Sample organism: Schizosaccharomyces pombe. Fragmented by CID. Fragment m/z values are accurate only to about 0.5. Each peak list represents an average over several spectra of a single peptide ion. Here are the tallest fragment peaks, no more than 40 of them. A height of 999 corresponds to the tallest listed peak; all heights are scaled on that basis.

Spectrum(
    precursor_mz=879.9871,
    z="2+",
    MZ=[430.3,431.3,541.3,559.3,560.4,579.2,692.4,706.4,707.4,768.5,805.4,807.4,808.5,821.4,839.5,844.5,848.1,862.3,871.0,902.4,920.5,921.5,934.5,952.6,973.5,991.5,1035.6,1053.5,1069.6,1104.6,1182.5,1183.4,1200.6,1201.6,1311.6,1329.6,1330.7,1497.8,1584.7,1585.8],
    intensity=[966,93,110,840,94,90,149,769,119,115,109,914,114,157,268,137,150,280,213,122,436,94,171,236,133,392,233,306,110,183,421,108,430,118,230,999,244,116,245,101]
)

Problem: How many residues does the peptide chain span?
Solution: It contains 16 residues.

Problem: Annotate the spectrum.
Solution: {"y4": 430.3, "y5 +E": 559.3, "y6 +M[Oxidation]": 706.4, "y7 +T": 807.4, "y8 +L": 920.5, "y9 +A": 991.5, "y10 +L": 1104.6, "y12 +LL": 1330.7, "b7": 768.5, "b8 +A": 839.5, "b9 +L": 952.6, "b11 +TM[Oxidation]": 1200.6, "b12 +E": 1329.6, "b14 +PA": 1497.8, "y5-H2O": 541.3, "y8-H2O": 902.4, "y9-H2O": 973.5, "b9-H2O": 934.5, "b10-H2O": 1035.6, "p-H2O++": 871.0, "y4 iso1": 431.3, "y5 iso1": 560.4, "y6 iso1": 707.4, "y7 iso1": 808.5, "y8 iso1": 921.5, "b11 iso1": 1201.6}

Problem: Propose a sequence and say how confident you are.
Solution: LESVLLLALTM[Oxidation]EPASR, probability 99%

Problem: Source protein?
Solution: Fatty acid synthase subunit alpha (fas2, Q10289), residues 261 to 276.

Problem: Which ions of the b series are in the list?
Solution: b7, b8, b9, b11, b12 and b14.

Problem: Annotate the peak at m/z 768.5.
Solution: Assignment for m/z 768.5: b7, i.e. the first 7 residues (LESVLLL), charge 1+.

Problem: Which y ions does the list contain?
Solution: y4, y5, y6, y7, y8, y9, y10 and y12.